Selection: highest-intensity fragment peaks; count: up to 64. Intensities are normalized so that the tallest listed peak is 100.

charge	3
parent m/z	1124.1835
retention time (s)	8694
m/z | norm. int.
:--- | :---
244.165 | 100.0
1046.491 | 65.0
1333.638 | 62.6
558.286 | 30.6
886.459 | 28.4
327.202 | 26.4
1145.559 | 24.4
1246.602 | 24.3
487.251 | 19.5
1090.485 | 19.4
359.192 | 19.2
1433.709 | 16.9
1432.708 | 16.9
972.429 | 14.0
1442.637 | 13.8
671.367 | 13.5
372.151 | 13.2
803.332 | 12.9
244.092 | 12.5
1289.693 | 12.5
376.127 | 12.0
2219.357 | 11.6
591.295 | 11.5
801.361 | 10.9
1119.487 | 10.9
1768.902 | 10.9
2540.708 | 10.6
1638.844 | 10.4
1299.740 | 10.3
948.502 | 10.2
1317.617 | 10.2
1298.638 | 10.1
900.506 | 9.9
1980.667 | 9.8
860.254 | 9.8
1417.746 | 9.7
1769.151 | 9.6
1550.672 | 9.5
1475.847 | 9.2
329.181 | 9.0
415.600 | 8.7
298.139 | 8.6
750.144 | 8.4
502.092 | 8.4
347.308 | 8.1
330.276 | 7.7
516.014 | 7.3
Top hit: NVIEDTENGFFSDVNEQVSTVC(+57.02)SQLAQDPK, probability 99%
Modified residues: carbamidomethylation on C22
Molecular formula: C142H220N38O55S
Calculated monoisotopic mass: 3369.5307 Da
Matched intensity: 67%
From protein: Palmitoyl-protein thioesterase 1 (PPT1, A0A671U3Z8)
Residues whose order the peaks leave open: N1-I3, E4-E7, N8-G9, F11-Q17, S23-Q24, P29-K30
Annotation:
244.17: y2
1046.49: y9
1333.64: y12
558.29: y5
886.46: y8
327.20: b3
1145.56: y10
1246.60: y11
487.25: y4
359.19: y3
1433.71: y13 M+1
1432.71: y13
972.43: b9
671.37: y6
372.15: int. NEQ
244.09: int. EN
376.13: int. C(+57.02)SQ
801.36: b7
1119.49: b10
1550.67: b14-NH3
329.18: int. SQL

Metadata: Sample source (organism): Sparus aurata. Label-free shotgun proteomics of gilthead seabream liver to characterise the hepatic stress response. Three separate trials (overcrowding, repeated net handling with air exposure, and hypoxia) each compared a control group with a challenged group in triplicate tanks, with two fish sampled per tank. The sample: material: liver; trial: net handling; time: 45 days. The protease here was trypsin. Instrument used: Q Exactive.